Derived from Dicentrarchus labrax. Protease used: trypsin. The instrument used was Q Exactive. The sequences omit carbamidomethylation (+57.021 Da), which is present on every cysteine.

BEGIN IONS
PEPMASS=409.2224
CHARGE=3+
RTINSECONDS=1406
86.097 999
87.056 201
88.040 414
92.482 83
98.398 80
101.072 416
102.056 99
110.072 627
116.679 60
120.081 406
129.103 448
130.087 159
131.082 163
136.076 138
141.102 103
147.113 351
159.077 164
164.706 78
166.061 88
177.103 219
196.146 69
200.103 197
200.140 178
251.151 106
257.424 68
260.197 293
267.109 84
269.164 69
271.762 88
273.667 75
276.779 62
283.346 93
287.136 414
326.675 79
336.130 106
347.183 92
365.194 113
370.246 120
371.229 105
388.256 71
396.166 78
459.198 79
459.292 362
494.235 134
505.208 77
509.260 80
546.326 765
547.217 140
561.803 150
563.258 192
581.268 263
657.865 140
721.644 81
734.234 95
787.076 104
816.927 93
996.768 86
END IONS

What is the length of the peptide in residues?
It contains 11 residues.

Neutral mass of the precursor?
That works out to 1224.645 Da: (m/z − 1.00728) × 3.

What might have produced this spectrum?
  NIHESVSAQIK (99%)

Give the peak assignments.
86.097 -> imm. L/I; 546.326 -> y5; 110.072 -> imm. H; 129.103 -> y1-H2O; 101.072 -> imm. Q; 287.136 -> internal SAQ; 459.292 -> y4; 147.113 -> y1; 260.197 -> y2; 581.268 -> b5; 87.056 -> a1; 200.103 -> internal AQ; 563.258 -> b5-H2O; 200.140 -> a2; 159.077 -> internal SA; 131.082 -> internal SA-CO; 130.087 -> y1-NH3; 494.235 -> b4; 370.246 -> y3-H2O; 365.194 -> b3; 251.151 -> internal IH; 371.229 -> y3-NH3; 102.056 -> imm. E; 347.183 -> b3-H2O; 267.109 -> internal HE; 273.667 -> y5(2+); 388.256 -> y3